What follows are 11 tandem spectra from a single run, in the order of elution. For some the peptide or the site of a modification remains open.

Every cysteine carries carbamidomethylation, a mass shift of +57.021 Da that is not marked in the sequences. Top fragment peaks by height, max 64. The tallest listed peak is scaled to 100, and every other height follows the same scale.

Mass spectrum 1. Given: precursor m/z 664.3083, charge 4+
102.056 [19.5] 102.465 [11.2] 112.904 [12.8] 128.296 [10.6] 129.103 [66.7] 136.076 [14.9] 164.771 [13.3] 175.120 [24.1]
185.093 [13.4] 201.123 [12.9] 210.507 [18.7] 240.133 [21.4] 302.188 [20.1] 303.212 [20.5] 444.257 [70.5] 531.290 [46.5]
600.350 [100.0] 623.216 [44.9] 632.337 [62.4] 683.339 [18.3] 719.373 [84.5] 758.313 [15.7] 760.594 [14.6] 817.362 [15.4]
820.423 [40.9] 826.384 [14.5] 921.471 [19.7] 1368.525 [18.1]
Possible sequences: {"KEVDTDEQEKDDTAQTTSTSPTAR via the M+1 peak": 0.90}
Marked peaks: 175.12 -> y1, 444.26 -> y4, 531.29 -> y5, 632.34 -> y6, 719.37 -> y7, 820.42 -> y8, 921.47 -> y9, 817.36 -> b7, 240.13 -> b2-H2O, 185.09 -> internal SP, 102.06 -> immonium E

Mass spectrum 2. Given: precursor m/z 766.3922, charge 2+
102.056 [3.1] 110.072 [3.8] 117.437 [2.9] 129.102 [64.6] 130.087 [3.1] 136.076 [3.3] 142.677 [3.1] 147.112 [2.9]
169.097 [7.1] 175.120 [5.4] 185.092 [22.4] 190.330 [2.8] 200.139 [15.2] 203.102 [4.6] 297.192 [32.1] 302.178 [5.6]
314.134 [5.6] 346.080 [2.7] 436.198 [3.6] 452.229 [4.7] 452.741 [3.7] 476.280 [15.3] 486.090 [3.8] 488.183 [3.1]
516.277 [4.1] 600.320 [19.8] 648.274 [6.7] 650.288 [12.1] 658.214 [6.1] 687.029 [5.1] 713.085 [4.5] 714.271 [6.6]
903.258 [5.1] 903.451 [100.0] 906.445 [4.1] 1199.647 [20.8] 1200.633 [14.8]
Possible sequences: {"TTEPAKPQSDITSR via the M+1 peak": 0.90}
Marked peaks: 175.12 -> y1, 476.28 -> y4, 903.45 -> y8, 452.23 -> y8++, 516.28 -> y9++, 1199.65 -> y11, 600.32 -> y11++, 203.10 -> b2, 185.09 -> b2-H2O, 314.13 -> b3-H2O, 169.10 -> internal PA, 200.14 -> internal AK, 297.19 -> internal PAK, 102.06 -> immonium E

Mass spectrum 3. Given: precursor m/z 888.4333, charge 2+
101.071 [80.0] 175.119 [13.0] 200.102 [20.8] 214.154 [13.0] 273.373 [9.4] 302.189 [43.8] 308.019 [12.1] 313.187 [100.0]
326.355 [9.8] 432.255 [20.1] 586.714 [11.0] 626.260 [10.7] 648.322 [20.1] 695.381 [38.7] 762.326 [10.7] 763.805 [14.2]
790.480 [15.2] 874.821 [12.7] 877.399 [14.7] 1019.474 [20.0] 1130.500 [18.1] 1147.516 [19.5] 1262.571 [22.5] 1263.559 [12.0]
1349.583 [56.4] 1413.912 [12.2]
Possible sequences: {"IAQLSDQAANDTDREK via the M+1 peak": 0.99}
Marked peaks: 432.26 -> y3, 648.32 -> y5, 877.40 -> y7, 1019.47 -> y9, 1147.52 -> y10, 1262.57 -> y11, 1349.58 -> y12, 313.19 -> b3, 1130.50 -> y10-NH3, 200.10 -> internal AQ, 101.07 -> immonium Q

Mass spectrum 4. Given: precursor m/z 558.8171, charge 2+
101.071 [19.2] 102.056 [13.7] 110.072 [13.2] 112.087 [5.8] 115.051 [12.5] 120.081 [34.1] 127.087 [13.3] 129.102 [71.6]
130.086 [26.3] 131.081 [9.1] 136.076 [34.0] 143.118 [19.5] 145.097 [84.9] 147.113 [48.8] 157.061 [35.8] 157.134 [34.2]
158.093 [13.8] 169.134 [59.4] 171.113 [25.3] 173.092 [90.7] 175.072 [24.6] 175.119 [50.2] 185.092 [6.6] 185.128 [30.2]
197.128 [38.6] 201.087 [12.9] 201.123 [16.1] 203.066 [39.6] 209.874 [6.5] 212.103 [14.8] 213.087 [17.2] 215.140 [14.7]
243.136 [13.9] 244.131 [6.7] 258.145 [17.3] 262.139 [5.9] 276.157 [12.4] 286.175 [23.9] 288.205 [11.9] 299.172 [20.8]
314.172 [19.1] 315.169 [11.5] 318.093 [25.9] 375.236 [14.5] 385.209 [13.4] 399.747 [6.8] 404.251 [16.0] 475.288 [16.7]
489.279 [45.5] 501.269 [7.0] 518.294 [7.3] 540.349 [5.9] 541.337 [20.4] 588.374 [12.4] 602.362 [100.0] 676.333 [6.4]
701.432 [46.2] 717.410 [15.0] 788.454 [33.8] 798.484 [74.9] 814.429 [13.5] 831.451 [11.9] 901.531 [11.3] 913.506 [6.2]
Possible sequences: unidentified

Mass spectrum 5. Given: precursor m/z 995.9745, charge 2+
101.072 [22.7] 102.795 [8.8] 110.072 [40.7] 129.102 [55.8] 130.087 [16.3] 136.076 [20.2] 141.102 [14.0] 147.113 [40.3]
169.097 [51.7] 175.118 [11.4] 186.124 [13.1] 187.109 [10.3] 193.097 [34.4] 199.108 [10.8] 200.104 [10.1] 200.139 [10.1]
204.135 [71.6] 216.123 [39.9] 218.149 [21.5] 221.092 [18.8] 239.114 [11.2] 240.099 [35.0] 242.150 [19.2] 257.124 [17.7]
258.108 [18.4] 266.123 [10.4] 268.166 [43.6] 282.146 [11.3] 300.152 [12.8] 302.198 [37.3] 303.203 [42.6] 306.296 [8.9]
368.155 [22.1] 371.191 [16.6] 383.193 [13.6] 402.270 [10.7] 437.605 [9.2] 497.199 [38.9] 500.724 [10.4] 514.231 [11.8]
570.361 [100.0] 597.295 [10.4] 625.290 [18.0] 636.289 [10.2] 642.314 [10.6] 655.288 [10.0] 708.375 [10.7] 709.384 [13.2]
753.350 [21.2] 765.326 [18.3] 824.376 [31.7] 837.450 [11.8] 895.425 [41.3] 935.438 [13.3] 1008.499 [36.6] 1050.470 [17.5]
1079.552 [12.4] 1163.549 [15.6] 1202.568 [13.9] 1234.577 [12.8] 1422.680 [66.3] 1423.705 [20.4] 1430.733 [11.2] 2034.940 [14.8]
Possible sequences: {"QQQELQAIDAVEDESSAK via the M+2 peak": 0.95}
Marked peaks: 147.11 -> y1, 218.15 -> y2, 636.29 -> y6, 765.33 -> y7, 935.44 -> y9, 1050.47 -> y10, 1163.55 -> y11, 1234.58 -> y12, 257.12 -> b2, 514.23 -> b4, 129.10 -> y1-H2O, 130.09 -> y1-NH3, 200.14 -> y2-H2O, 239.11 -> b2-H2O, 240.10 -> b2-NH3, 368.16 -> b3-NH3, 497.20 -> b4-NH3, 101.07 -> a1, 371.19 -> internal QEL

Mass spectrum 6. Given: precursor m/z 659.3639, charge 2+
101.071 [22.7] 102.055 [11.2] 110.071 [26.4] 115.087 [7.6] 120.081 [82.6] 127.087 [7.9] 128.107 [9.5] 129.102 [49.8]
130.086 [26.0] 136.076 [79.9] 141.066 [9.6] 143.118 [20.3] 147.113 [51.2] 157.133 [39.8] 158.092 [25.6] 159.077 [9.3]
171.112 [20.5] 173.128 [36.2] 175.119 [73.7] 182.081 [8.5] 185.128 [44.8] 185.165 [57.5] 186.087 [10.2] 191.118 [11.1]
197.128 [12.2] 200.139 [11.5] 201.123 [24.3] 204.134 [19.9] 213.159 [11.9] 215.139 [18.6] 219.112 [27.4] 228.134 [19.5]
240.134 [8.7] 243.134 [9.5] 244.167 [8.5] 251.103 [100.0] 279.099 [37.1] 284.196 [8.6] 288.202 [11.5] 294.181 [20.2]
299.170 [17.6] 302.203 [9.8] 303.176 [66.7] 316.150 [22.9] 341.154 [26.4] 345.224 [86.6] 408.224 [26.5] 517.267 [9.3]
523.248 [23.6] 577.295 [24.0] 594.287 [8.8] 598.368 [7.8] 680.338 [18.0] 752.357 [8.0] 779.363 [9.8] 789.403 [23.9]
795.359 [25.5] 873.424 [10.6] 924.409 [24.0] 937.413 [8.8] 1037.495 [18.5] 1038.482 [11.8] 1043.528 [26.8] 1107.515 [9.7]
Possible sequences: {"ALVANLAAAN(deam)NFK": 0.95}
Marked peaks: 147.11 -> y1, 294.18 -> y2, 408.22 -> y3, 523.25 -> y4, 594.29 -> y5, 185.13 -> b2, 284.20 -> b3, 129.10 -> y1-H2O, 130.09 -> y1-NH3, 157.13 -> a2, 299.17 -> internal ANL, 120.08 -> immonium F

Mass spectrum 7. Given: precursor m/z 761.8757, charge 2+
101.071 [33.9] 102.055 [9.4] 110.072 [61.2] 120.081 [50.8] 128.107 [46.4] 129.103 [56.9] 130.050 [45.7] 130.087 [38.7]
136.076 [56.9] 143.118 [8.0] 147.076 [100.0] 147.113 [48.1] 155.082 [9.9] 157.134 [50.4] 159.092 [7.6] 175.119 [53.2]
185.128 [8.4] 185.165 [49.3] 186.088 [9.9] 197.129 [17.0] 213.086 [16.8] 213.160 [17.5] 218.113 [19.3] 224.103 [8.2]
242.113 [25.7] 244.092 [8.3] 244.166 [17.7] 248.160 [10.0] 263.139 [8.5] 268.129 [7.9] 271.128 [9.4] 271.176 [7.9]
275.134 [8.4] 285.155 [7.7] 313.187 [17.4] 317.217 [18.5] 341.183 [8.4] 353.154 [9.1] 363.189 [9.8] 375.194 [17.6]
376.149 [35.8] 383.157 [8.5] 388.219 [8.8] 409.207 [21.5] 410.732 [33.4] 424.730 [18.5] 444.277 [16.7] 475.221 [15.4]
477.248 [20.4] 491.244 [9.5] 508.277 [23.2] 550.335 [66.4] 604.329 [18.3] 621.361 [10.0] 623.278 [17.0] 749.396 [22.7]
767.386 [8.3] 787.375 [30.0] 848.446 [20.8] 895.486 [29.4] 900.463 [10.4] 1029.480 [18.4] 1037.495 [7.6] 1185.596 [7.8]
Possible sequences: {"(ac)-LDSGAHIYFCGLK": 0.85, "anything else": 0.15}
Marked peaks: 147.11 -> y1, 317.22 -> y3, 477.25 -> y4, 787.38 -> y6, 900.46 -> y7, 271.13 -> b2, 623.28 -> b6, 129.10 -> y1-H2O, 130.09 -> y1-NH3, 128.11 -> a1, 353.15 -> internal SGAH, 110.07 -> immonium H, 120.08 -> immonium F, 136.08 -> immonium Y

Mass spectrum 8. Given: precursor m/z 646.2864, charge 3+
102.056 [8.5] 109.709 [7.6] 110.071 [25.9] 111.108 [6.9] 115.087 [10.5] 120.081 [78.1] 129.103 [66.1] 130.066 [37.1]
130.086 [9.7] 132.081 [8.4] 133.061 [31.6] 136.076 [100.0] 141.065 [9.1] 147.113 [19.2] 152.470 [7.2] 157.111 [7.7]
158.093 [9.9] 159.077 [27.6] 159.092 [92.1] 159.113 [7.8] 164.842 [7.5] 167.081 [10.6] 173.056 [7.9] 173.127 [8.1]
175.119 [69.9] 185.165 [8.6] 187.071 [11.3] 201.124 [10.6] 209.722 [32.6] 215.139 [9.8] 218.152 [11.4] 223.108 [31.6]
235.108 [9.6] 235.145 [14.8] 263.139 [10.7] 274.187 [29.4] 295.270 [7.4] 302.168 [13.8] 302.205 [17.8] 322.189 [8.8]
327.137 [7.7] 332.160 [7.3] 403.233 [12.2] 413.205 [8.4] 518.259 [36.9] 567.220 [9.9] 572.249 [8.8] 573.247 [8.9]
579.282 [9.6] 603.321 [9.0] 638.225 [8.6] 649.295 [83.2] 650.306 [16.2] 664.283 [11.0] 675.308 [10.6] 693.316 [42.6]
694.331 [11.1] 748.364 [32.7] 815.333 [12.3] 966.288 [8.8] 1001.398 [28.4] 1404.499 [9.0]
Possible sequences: {"DATFHGADGEWVMDEVR via the M+2 peak": 0.99}
Marked peaks: 175.12 -> y1, 274.19 -> y2, 403.23 -> y3, 518.26 -> y4, 649.30 -> y5, 748.36 -> y6, 187.07 -> b2, 572.25 -> b5, 815.33 -> b8, 1001.40 -> b10, 158.09 -> y1-NH3, 159.08 -> a2, 173.06 -> internal DG, 102.06 -> immonium E, 110.07 -> immonium H, 120.08 -> immonium F, 159.09 -> immonium W, 573.25 -> b5 M+1

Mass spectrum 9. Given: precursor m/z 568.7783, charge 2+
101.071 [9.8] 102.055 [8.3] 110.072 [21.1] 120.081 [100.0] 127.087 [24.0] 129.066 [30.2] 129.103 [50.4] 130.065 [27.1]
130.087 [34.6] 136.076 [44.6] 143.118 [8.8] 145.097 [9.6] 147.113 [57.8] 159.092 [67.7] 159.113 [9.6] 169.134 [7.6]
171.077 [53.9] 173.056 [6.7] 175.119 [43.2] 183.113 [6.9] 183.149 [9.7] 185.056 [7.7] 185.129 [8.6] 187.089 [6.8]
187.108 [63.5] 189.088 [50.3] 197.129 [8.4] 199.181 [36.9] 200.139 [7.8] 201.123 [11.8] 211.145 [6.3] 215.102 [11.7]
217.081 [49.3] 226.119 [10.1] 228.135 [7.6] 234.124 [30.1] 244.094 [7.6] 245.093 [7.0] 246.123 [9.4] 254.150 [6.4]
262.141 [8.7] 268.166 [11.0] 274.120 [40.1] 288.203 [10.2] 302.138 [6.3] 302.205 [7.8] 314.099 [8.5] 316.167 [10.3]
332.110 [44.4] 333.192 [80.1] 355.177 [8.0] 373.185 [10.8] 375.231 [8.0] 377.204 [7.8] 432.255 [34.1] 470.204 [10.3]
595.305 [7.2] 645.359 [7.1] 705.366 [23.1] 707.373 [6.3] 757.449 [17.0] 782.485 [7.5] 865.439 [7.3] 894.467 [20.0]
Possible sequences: {"TDDVSWVWK via the M+1 peak": 0.99}
Marked peaks: 147.11 -> y1, 333.19 -> y2, 432.26 -> y3, 705.37 -> y5, 217.08 -> b2, 332.11 -> b3, 129.10 -> y1-H2O, 130.09 -> y1-NH3, 316.17 -> y2-NH3, 314.10 -> b3-H2O, 189.09 -> a2, 355.18 -> internal VSW-H2O, 373.19 -> internal VSW, 159.09 -> immonium W

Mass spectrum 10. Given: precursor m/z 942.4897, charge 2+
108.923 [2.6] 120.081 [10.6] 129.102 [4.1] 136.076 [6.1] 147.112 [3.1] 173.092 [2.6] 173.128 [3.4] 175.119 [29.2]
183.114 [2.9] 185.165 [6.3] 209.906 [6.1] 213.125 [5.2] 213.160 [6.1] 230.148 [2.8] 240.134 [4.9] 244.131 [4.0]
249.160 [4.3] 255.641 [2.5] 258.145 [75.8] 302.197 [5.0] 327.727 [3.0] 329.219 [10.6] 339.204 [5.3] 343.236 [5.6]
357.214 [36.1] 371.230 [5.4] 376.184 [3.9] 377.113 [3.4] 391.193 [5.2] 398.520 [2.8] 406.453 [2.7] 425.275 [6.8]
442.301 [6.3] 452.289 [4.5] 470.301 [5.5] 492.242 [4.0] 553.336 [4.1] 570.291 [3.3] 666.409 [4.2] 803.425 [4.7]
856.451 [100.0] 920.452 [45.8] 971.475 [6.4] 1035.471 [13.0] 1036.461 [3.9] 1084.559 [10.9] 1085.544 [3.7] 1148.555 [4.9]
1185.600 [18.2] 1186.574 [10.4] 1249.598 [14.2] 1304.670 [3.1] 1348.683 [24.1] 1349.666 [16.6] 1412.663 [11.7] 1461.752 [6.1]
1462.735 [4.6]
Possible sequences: {"SGLVLYTLDPM(ox)LATTDR via the M+2 peak": 0.99}
Marked peaks: 175.12 -> y1, 391.19 -> y3, 492.24 -> y4, 920.45 -> y8, 1035.47 -> y9, 1148.56 -> y10, 1249.60 -> y11, 1412.66 -> y12, 258.15 -> b3, 357.21 -> b4, 470.30 -> b5, 856.45 -> y8-CH4SO, 971.48 -> y9-CH4SO, 1084.56 -> y10-CH4SO, 1348.68 -> y12-CH4SO, 1461.75 -> y13-CH4SO, 240.13 -> b3-H2O, 339.20 -> b4-H2O, 452.29 -> b5-H2O, 230.15 -> a3, 329.22 -> a4, 442.30 -> a5, 173.09 -> internal AT, 185.17 -> internal LV-CO, 213.16 -> internal LV, 136.08 -> immonium Y

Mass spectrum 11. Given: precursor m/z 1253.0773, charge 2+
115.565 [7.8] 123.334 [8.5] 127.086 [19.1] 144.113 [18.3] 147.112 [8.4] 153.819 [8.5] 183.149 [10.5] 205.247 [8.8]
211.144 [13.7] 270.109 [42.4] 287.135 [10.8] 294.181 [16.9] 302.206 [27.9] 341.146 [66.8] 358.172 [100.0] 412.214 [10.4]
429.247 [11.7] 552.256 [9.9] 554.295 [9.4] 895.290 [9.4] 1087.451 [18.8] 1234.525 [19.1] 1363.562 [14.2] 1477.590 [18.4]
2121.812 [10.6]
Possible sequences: {"K(carb)DAVPLM(ox)TLNEFGDFSEEEFK": 0.80, "(carb)-KDAVPLM(ox)TLNEFGDFSEEEFK": 0.10}
Localization is not certain.
Marked peaks (best match): 147.11 -> y1, 294.18 -> y2, 552.26 -> y4, 1087.45 -> y9, 1234.53 -> y10, 1363.56 -> y11, 1477.59 -> y12, 287.14 -> b2, 358.17 -> b3, 554.30 -> b5, 270.11 -> b2-NH3, 341.15 -> b3-NH3, 144.11 -> a1, 183.15 -> internal PL-CO, 211.14 -> internal PL

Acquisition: In terms of species, the sample is from Phaeodactylum tricornutum. The study provides a reference proteome of the model diatom Phaeodactylum tricornutum under nitrogen shortage. Cells were grown for 7 days in triplicate flasks in nitrogen-rich (10N10P) or nitrate-free (00N10P) artificial seawater medium, and proteomes were compared by label-free quantitative proteomics. Sample details: strain: Pt1 CCMP2561; material: cells; time: 7 days. Proteins were cut into peptides with trypsin. Mass spectrometer: Q Exactive HF. Fragmentation method: HCD.